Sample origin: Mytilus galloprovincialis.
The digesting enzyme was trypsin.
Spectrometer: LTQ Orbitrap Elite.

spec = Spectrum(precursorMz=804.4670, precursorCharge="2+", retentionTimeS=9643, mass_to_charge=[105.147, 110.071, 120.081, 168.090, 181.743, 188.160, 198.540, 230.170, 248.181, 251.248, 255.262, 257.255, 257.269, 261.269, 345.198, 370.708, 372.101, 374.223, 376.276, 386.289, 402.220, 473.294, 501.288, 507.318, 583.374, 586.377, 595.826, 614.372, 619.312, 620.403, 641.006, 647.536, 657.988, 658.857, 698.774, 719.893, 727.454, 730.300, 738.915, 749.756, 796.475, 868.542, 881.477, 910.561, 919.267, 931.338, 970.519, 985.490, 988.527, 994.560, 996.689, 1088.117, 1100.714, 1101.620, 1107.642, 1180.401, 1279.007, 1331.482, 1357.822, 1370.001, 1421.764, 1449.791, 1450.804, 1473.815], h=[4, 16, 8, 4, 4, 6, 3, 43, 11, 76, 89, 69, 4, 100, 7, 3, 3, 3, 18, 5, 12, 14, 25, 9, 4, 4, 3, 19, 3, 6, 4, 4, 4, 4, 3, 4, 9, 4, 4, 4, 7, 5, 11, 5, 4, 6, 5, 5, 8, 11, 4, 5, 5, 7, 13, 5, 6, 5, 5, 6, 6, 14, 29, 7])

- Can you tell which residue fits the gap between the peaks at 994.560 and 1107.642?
  Gap: 113.082 | Match: leucine or isoleucine (L/I) | Residue mass: 113.084

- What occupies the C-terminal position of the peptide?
  Lysine, K.

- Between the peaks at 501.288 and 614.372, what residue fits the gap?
  Observed difference: 113.084. Matching residue: leucine or isoleucine (L/I). Residue mass: 113.084.

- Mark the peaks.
  230.170 whole tag; 345.198 b1+; 374.223 a2+; 376.276 y1+; 402.220 b2+; 473.294 a3+; 501.288 b3+; 507.318 y2+; 586.377 a4+; 614.372 b4+; 620.403 y3+; 727.454 b5+; 881.477 y5+; 970.519 b7-H2O+; 988.527 b7+; 994.560 y6+; 1101.620 b8+; 1107.642 y7+

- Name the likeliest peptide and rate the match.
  {"(+229.16)-DGVILC(+57.02)TLMK(+229.16)": "99%"}

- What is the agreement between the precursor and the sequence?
  The theoretical m/z is 804.4669, which gives an error of +0.1 ppm.